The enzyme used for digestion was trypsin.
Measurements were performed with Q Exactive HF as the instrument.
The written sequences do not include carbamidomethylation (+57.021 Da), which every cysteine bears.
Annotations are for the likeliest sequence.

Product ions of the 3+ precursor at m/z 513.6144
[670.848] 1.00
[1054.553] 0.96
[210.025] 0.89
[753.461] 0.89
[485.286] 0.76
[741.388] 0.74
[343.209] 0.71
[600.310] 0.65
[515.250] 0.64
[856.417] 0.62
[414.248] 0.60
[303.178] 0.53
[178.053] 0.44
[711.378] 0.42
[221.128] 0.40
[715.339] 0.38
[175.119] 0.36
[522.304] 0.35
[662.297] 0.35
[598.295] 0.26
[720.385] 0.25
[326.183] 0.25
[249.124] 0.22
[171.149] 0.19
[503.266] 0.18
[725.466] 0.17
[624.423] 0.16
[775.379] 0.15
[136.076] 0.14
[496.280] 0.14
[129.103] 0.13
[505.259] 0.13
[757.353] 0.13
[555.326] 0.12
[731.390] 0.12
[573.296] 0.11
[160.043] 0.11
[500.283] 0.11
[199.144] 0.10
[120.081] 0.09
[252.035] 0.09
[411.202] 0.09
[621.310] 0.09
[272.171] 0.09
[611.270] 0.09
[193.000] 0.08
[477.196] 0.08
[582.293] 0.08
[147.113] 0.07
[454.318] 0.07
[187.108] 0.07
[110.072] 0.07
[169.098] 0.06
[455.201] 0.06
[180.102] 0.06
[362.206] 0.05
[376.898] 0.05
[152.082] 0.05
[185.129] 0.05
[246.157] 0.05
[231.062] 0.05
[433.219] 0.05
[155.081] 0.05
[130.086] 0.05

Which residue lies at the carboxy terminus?
Arginine, i.e. R.

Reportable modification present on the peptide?
The answer is no.

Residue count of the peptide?
15 residues long.

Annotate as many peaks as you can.
175.12	y(1) +R
246.16	y(2) +A
343.21	y(3) +P
414.25	y(4) +A
485.29	y(5) +A
600.31	y(6) +D
715.34	y(7) +D
621.31	y(12)(2+)
670.85	y(13)(2+) +V
720.39	y(14)(2+) +V
199.14	b(2) +VV
454.32	b(4) +VR
624.42	b(6) +VA
753.46	b(7) +E
1054.55	b(10) +ADD
326.18	y(3)-NH3
582.29	y(6)-H2O
711.38	y(14)-H2O(2+)
171.15	a(2)
725.47	a(7)
169.10	internal AP
231.06	internal DD

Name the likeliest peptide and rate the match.
VVVRVAEADDAAPAR
Match confidence: almost certain, 99%

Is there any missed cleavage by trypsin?
1: after R4.

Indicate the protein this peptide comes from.
Enoyl reductase (ER) domain-containing protein (CHLRE_06g297400v5, A0A2K3DQP6), residues 333 to 347.

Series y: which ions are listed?
y1, y2, y3, y4, y5, y6, y7, y12, y13 and y14.

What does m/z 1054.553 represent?
m/z 1054.553 is identified as b(10), representing the first 10 residues (VVVRVAEADD), charge 1+.